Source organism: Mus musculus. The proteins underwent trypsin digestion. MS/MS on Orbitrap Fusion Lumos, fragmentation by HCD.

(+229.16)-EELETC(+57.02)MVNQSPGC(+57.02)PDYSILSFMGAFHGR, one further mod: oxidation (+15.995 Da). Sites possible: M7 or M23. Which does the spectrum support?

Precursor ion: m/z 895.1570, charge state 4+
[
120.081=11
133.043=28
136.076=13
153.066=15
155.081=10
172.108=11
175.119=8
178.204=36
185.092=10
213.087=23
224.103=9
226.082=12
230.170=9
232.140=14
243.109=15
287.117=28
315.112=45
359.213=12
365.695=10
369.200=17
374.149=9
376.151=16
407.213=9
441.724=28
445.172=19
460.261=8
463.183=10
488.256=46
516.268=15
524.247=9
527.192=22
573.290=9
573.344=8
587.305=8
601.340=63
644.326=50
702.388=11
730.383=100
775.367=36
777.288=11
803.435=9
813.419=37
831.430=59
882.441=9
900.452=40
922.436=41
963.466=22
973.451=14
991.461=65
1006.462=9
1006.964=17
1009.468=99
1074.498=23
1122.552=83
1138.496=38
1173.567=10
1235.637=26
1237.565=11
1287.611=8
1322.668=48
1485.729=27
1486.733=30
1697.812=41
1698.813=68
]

Putting the modification on M7 matches y9 at 1009.468, y10 at 1122.552 and y12 at 1322.668; putting it on M23 does not. The position is M7, as in (+229.16)-EELETC(+57.02)M(+15.99)VNQSPGC(+57.02)PDYSILSFMGAFHGR.

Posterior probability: 0.99
Ions assigned: 730.383 b4, 1009.468 y9, 1122.552 y10, 1698.813 y15 M+1, 991.461 b6, 601.340 b3, 831.430 b5, 644.326 y6, 1322.668 y12, 488.256 b2, 315.112 internal PGC(+57.02), 1697.812 y15, 922.436 y8, 1138.496 b7, 813.419 b5-H2O, 775.367 y7, 1486.733 y13 M+1, 133.043 imm C(cam), 1485.729 y13, 1235.637 y11, 1074.498 b7-CH4SO, 213.087 internal PD, 963.466 a6, 527.192 internal PGC(+57.02)PD, 1006.964 y18 2+ M+1, 369.200 y3, 376.151 internal PDY, 516.268 y4, 243.109 internal NQ, 232.140 y2, 973.451 b6-H2O, 136.076 imm Y, 359.213 b1, 702.388 a4, 120.081 imm F, 1237.565 b8, 463.183 internal PDYS, 185.092 internal SP, 155.081 internal PG, 1173.567 b8-CH4SO, 803.435 a5, 1006.462 y18 2+, 230.170 whole tag, 587.305 y5, 573.344 a3, 175.119 y1, 460.261 a2, 1287.611 b9-CH4SO